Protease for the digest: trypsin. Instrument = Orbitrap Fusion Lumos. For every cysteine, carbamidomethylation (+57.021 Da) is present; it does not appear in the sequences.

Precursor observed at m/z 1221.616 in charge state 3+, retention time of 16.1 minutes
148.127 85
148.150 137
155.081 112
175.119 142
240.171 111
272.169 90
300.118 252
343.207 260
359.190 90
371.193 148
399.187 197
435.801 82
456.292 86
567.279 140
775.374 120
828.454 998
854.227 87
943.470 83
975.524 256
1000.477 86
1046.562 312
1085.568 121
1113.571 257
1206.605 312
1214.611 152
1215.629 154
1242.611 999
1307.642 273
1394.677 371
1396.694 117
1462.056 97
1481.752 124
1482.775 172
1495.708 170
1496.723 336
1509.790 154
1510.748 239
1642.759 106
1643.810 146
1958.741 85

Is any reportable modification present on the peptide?
No, there is none to report.

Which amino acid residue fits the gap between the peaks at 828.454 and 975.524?
Gap: 147.070 | Match: phenylalanine (F) | Residue mass: 147.068

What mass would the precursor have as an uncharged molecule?
Evaluating 3 × (m/z − 1.00728) gives 3661.826 Da.

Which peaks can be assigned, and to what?
y1+ at 175.119, y3+ at 343.207, y4+ at 456.292, y8+ at 828.454, y9+ at 975.524, y10+ at 1046.562, y11+ at 1206.605, y12+ at 1307.642, y13+ at 1394.677, y14+ at 1495.708, y15+ at 1642.759, b7+ at 775.374, b9+ at 943.470, b10+ at 1000.477, b11+ at 1113.571, b12+ at 1242.611, b14+ at 1396.694, b15+ at 1509.790, a11+ at 1085.568, a12+ at 1214.611, prec-H2O+++ at 1215.629, int. PG at 155.081, int. PSD at 300.118, int. AGLE at 371.193, int. PSDV at 399.187, int. PGLPSD at 567.279

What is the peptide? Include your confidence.
REPSFASPAGLEPGLPSDVLFTSTCAFPSSTLPAR [99%]

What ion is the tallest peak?
Identity of m/z 1242.611: b12+ - the first 12 residues (REPSFASPAGLE), charge 1+.

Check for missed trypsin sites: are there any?
1 missed, following R1.

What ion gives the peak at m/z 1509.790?
The peak at m/z 1509.790 is assigned to b15+, which represents the first 15 residues (REPSFASPAGLEPGL), charge 1+.

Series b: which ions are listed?
b7, b9, b10, b11, b12, b14 and b15.